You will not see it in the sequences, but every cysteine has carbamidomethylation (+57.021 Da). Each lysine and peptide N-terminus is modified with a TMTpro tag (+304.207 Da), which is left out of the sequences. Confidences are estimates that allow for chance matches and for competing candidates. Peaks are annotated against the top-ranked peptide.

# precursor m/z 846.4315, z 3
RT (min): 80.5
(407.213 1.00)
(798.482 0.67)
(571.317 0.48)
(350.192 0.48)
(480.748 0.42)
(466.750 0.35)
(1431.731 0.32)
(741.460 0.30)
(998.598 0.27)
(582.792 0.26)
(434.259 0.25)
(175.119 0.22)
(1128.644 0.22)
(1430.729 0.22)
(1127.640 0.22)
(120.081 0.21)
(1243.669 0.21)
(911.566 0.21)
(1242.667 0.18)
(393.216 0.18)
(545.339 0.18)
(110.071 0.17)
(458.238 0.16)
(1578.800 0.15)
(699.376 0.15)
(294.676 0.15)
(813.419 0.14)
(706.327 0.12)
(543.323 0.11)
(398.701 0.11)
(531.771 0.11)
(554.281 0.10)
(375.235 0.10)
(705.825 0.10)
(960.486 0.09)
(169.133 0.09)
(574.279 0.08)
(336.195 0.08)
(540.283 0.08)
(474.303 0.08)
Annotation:
  175.119 y1 +R
  375.235 y3 +SL
  474.303 y4 +V
  545.339 y5 +A
  741.460 y7 +PV
  798.482 y8 +G
  911.566 y9 +L
  998.598 y10 +S
  1127.640 y11 +E
  1242.667 y12 +D
  1430.729 y14 +GM
  434.259 b1 +E
  571.317 b2 +H
  699.376 b3 +Q
  350.192 b3^2+
  813.419 b4 +N
  407.213 b4^2+
  960.486 b5 +F
  480.748 b5^2+
  554.281 b6^2+ +F
  582.792 b7^2+ +G
  705.825 b9^2+ +MD
  398.701 b4-NH3^2+
  574.279 b7-NH3^2+
  543.323 a2
  110.071 immonium H
  120.081 immonium F
  706.327 b9^2+ 13C
  1128.644 y11 13C
  1243.669 y12 13C
  1431.731 y14 13C
Interpretation: EHQNFFGMDESLGPVAVSLR, probability 0.99
Modifications: only the fixed ones
Elemental formula: C106[13C]7H174N28[15N]2O34S
Precursor mass error: +0.9 ppm
Bond coverage: 17 of 19

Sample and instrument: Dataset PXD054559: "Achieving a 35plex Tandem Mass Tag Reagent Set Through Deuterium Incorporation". The analysed material came from Homo sapiens. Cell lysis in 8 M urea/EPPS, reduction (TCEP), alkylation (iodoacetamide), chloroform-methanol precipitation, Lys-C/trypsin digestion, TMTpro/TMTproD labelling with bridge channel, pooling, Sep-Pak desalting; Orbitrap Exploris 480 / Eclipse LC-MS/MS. Conditions of this sample: material: cells. Peptides were produced with trypsin as the protease. Precursors were fragmented using HCD.